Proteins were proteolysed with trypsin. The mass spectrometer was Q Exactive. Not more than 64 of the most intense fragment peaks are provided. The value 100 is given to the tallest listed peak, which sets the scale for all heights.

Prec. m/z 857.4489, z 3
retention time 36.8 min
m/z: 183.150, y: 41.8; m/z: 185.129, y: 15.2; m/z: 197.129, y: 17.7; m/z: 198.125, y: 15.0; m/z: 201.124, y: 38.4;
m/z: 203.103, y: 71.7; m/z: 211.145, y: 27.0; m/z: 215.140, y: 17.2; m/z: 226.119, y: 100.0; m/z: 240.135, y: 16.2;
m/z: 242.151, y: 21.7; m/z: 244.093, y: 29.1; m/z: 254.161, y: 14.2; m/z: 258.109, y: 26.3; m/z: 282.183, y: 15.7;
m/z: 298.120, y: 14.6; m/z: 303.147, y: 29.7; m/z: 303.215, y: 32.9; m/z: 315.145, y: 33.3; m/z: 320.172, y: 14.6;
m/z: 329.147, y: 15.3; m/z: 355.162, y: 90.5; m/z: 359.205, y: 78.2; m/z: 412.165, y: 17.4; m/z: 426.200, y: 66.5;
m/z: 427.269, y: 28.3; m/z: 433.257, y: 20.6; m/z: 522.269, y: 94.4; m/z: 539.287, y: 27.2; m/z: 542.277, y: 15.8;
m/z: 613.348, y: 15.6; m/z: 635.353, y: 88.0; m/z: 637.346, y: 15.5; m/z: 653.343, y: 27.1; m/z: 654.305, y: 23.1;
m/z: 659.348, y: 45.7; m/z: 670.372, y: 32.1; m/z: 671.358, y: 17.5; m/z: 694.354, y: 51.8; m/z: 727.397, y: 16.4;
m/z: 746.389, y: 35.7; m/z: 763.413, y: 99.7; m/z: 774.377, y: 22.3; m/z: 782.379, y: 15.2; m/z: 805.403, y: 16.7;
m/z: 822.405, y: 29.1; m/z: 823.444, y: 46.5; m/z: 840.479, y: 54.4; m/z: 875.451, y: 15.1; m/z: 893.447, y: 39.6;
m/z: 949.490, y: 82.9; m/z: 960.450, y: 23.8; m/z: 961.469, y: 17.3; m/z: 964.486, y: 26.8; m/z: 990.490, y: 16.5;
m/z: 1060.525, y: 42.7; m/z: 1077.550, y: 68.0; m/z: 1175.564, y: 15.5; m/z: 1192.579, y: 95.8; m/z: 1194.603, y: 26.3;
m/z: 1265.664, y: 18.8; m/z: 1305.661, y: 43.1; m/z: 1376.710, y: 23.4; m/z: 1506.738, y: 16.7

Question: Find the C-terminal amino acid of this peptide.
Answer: Serine, written S.

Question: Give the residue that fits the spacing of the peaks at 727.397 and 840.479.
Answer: The residue matching the gap of 113.082 is leucine or isoleucine (L/I), residue mass 113.084.

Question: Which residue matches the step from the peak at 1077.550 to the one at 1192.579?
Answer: Difference 115.029, in line with aspartate (D) (residue mass 115.027).

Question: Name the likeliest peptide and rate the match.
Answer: GLKQWNLPQEAIDQWQLYRPS
P(correct): 0.99

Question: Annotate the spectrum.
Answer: 183.150 is LP-CO internal | 185.129 is AI internal | 198.125 is PQ-CO internal | 203.103 is y_2+ | 211.145 is LP internal | 226.119 is PQ internal | 242.151 is QL internal | 244.093 is DQ internal | 254.161 is RP internal | 258.109 is QE internal | 282.183 is b_3-NH3+ | 315.145 is QW internal | 320.172 is YR internal | 329.147 is QEA internal | 355.162 is PQE internal | 359.205 is y_3+ | 426.200 is PQEA internal | 427.269 is b_4+ | 433.257 is LYR internal | 522.269 is y_4+ | 539.287 is y_8++ | 542.277 is QWNL internal | 613.348 is b_5+ | 635.353 is y_5+ | 653.343 is y_10++ | 727.397 is b_6+ | 746.389 is y_6-NH3+ | 763.413 is y_6+ | 823.444 is b_7-NH3+ | 840.479 is b_7+ | 949.490 is y_7+ | 1060.525 is y_8-NH3+ | 1077.550 is y_8+ | 1175.564 is y_9-NH3+ | 1192.579 is y_9+ | 1265.664 is b_11+ | 1305.661 is y_10+ | 1376.710 is y_11+

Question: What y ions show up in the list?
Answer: y2, y3, y4, y5, y6, y7, y8, y9, y10 and y11.